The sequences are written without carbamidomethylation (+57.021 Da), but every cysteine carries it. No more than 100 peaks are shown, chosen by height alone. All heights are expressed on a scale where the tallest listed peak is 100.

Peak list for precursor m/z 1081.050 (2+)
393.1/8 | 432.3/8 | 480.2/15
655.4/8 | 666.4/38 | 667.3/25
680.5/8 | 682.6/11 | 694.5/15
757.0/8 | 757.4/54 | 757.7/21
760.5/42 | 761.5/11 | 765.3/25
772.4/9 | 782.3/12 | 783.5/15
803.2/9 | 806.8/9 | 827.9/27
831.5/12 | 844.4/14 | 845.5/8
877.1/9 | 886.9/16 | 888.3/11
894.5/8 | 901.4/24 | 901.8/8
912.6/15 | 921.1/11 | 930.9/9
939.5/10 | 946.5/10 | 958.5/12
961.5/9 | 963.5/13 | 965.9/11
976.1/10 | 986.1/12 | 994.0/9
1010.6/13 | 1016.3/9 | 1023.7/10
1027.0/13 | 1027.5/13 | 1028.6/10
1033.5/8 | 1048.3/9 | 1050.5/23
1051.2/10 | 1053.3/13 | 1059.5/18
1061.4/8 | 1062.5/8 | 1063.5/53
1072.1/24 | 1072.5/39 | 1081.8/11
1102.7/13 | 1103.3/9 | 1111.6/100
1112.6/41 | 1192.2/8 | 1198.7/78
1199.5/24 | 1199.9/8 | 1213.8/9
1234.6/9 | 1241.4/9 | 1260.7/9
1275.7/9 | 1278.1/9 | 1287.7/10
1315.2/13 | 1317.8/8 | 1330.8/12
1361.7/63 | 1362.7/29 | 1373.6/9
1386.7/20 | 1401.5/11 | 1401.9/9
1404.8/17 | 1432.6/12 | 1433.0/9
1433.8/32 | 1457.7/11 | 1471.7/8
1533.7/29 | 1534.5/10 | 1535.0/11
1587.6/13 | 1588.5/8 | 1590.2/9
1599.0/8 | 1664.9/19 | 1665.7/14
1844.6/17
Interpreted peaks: 757.4 y8; 844.4 y9 +S; 901.4 y10 +G; 1111.6 y12 +PL; 1198.7 y13 +S; 1361.7 y14 +Y; 1432.6 y15 +A; 1533.7 y16 +T; 1664.9 y17 +M; 963.5 b9; 1050.5 b10 +S; 1260.7 b12 +PL; 1317.8 b13 +G; 1404.8 b14 +S; 480.2 b5-NH3; 782.3 b8-H2O; 783.5 b8-NH3; 946.5 b9-NH3; 1033.5 b10-NH3; 1386.7 b14-H2O; 1072.5 parent-H2O++; 845.5 y9 isotope; 1112.6 y12 isotope; 1199.5 y13 isotope; 1362.7 y14 isotope; 1534.5 y16 isotope; 1665.7 y17 isotope
Rank 1: QLGVVMTAYSPLGSPGTGQAAR (probable, 90%)
Formula: C93H153N27O30S
Theoretical neutral mass: 2160.0997 Da
Explained intensity: 43%
Bonds covered: 9 of 21
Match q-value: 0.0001
Protein: NADP-dependent oxidoreductase domain-containing protein (AB1Y20_018573, A0AB34JS90)
Protein positions: 233-254
Protein's organism: Prymnesium parvum

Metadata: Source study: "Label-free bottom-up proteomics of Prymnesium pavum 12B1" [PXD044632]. Organism(s): Prymnesium parvum. Sample details: strain: 12B1; material: lyophilized cell pellet; extract: tryptic peptides (urea/SDS lysate). Proteins were subjected to digestion with trypsin. Instrument used: Orbitrap Fusion. Fragmentation used: CID. Fragment masses are of low resolution, good to about 0.5 m/z.